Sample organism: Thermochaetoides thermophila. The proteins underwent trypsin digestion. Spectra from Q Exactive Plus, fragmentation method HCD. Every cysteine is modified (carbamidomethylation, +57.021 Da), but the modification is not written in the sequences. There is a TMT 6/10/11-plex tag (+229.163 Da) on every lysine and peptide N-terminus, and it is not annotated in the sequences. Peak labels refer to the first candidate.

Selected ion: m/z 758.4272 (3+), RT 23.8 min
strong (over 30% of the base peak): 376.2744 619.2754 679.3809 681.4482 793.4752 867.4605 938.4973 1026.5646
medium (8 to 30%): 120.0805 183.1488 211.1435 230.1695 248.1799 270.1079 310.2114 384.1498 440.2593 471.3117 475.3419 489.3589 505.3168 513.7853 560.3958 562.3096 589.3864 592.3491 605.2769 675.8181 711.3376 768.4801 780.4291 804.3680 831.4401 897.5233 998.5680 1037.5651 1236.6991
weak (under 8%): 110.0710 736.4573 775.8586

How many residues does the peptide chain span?
A total of 17 residues.

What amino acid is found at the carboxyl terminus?
Lysine, symbol K.

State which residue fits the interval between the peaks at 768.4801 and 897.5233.
Here the gap is 129.0432, a match for glutamate (E) with its residue mass of 129.0426.

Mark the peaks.
376.2744 is y_1 +K; 505.3168 is y_2 +E; 592.3491 is y_3 +S; 679.3809 is y_4 +S; 780.4291 is y_5 +T; 867.4605 is y_6 +S; 938.4973 is y_7 +A; 1037.5651 is y_8 +V; 471.3117 is b_2 +QL; 681.4482 is b_4 +PI; 768.4801 is b_5 +S; 897.5233 is b_6 +E; 1026.5646 is b_7 +E; 1236.6991 is b_9 +PI; 998.5680 is a_7; 183.1488 is internal LP-28; 211.1435 is internal LP; 310.2114 is internal PIV; 230.1695 is whole tag

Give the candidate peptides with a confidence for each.
QLPISEEPIVASTSSEK
Assignment confidence: firm, 99%

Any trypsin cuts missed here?
Zero missed sites.

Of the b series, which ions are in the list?
b2, b4, b5, b6, b7 and b9.